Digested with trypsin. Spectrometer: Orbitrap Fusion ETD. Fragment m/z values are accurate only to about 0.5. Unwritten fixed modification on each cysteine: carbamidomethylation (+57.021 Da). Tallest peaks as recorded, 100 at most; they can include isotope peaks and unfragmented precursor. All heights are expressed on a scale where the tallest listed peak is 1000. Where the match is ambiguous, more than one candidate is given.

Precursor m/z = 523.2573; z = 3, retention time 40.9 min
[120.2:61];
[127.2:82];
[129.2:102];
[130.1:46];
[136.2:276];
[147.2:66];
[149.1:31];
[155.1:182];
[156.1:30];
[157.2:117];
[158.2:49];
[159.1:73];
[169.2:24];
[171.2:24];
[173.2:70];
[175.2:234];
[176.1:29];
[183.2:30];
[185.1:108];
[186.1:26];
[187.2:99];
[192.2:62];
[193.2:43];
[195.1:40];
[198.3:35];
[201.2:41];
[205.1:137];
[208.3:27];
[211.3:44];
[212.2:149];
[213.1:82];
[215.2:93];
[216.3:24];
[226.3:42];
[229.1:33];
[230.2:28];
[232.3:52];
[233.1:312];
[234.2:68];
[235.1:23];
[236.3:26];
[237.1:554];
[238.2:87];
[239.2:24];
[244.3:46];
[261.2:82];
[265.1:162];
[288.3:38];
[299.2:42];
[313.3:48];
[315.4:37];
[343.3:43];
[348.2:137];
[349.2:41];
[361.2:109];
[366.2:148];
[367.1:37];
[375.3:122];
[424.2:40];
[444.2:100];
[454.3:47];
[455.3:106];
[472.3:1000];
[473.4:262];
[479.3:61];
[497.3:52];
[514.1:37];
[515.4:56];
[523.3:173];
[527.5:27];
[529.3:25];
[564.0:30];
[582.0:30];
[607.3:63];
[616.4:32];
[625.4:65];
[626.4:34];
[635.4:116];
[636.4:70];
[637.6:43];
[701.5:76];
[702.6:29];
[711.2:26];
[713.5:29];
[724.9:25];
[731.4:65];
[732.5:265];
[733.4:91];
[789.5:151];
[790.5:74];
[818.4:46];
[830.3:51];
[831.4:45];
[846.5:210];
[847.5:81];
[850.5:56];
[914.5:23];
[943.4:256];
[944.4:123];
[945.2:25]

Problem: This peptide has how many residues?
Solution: Residues: 14.

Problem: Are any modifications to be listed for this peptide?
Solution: Negative.

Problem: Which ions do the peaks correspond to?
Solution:
* 175.2 = y1 +R
* 288.3 = y2 +L
* 375.3 = y3 +S
* 472.3 = y4 +P
* 635.4 = y5 +Y
* 732.5 = y6 +P
* 789.5 = y7 +G
* 846.5 = y8 +G
* 943.4 = y9 +P
* 265.1 = b2 +TY
* 366.2 = b3 +T
* 497.3 = b4 +M
* 625.4 = b5 +Q
* 157.2 = y1-H2O
* 454.3 = y4-H2O
* 455.3 = y4-NH3
* 348.2 = b3-H2O
* 479.3 = b4-H2O
* 607.3 = b5-H2O
* 237.1 = a2
* 136.2 = immonium Y
* 367.1 = b3 M+1
* 473.4 = y4 M+1
* 626.4 = b5 M+1
* 733.4 = y6 M+1
* 790.5 = y7 M+1
* 847.5 = y8 M+1
* 944.4 = y9 M+1

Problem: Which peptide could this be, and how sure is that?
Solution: TYTMQPGGPYPSLR
Match confidence: 0.99
Close rivals: none